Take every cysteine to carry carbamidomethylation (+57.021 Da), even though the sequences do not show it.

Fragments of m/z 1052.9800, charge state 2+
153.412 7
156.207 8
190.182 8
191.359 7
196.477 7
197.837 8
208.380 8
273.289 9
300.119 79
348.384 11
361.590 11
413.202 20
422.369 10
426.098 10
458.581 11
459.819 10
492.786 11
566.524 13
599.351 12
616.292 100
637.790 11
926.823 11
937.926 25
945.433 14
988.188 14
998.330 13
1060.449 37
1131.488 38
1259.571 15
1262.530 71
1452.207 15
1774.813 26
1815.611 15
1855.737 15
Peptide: VMPSDLSLMADNSQPENEK
Reliability: 90%
Competing matches: none
Precursor mass error: +0.1 ppm
Matched intensity: 57%
Backbone bonds with an ion: 6 of 18
From protein: Forkhead box protein K2 (Foxk2, Q3UCQ1)
Protein positions: 218-236
Species: Mus musculus
Order not shown by the fragments: V1-M2, P3-L8, N12-Q14, P15-K19
Identified fragments: 616.29 = y5; 945.43 = y8; 1060.45 = y9; 1131.49 = y10; 1262.53 = y11; 937.93 = y17²⁺; 300.12 = internal PSD; 413.20 = internal PSDL

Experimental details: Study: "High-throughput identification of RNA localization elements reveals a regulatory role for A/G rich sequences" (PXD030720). The sample under study is from Mus musculus. Sample conditions: material: RNA pull-down eluate from differentiated neuronal cell lysate; extract: desthiobiotinylated RNA affinity purification. The digest was prepared with trypsin. Which instrument? Q Exactive HF. Peaks come from MaxQuant's processed lists, in which most multiply charged fragments are given as 1+.